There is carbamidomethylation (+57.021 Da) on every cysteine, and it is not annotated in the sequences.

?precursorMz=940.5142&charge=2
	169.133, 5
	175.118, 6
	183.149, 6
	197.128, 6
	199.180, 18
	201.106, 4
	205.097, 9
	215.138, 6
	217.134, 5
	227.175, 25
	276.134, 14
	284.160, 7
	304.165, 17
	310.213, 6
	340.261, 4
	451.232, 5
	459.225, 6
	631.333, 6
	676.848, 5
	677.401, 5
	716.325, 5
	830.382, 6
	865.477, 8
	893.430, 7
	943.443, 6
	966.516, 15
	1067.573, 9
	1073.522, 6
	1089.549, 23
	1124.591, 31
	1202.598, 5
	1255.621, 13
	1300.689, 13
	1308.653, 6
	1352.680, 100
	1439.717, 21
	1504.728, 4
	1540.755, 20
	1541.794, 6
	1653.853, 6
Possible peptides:
1. LLLTSPMGTTSTLLFER (99%)
Modified residues: none; Calculated monoisotopic mass: 1879.0125 Da; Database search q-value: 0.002; Source protein: furin (g.42895, A0A1B6GHW2); Measured neutral mass: 1879.014 Da; Stretches of unproven order: S11-T12
Fragment ions:
175.118 → y1
197.128 → internal-LT-H2O
199.180 → a2
215.138 → internal-LT
227.175 → b2
304.165 → y2
340.261 → b3
451.232 → y3
676.848 → y12++
677.401 → y5
865.477 → y7
966.516 → y8
1067.573 → y9
1124.591 → y10
1255.621 → y11
1352.680 → y12
1439.717 → y13
1540.755 → y14
1653.853 → y15

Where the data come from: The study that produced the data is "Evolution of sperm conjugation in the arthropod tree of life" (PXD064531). Conditions of this sample: organism: Lepyronia quadrangularis; material: spermatostyles (pooled from several males); extract: SDS-PAGE gel slice, in-gel tryptic digest; fraction: gel slice 2. Protease used: trypsin. Spectra from Orbitrap Fusion Lumos.